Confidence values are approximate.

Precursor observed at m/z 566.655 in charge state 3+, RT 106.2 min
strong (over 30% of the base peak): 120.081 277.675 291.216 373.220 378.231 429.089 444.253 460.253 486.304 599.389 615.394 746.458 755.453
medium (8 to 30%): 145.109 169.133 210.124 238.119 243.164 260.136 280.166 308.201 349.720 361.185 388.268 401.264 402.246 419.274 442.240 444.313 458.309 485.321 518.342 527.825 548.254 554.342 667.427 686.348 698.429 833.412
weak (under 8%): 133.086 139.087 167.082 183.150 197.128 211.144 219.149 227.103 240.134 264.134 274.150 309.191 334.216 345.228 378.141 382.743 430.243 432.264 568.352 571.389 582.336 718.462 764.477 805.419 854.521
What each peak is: y1 (291.216), y2 (419.274), y3 (518.342), y4 (615.394), y4^2 (308.201), b1 (260.136), b2 (373.220), b3 (486.304), b4 (599.389), b5 (746.458), y2-H2O (401.264), y2-NH3 (402.246), y5-H3PO4 (698.429), y5-H3PO4^2 (349.720), y6-H3PO4 (755.453), y6-H3PO4^2 (378.231), y7-H3PO4 (854.521), a2 (345.228), a3 (458.309), a5 (718.462), int PV-CO (169.133), int PV (197.128), int T(ph)PV (378.141), immonium F (120.081), whole tag (145.109)
Rank 1: (itraq4)-DIIIFVGT(ph)PVQK(itraq4)
Chance of being right: 99%
Molecular formula: C71[13C]6H129N16[15N]2O22P
Calculated monoisotopic mass: 1696.9408 Da
Explained intensity: 60%
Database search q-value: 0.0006
Protein: Proliferation marker protein Ki-67 (MKI67, P46013)
Organism: Homo sapiens
Measured neutral mass: 1696.943 Da

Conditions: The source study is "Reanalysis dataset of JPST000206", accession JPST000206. The sample under study is from Homo sapiens. Sample details: strain: HCT116; material: cells; extract: IMAC phosphopeptide enrichment; itraq mix: metastatic clone (116, 117) and non-metastatic parent clone (114, 115). Digested with trypsin. Spectra from LTQ Orbitrap Velos.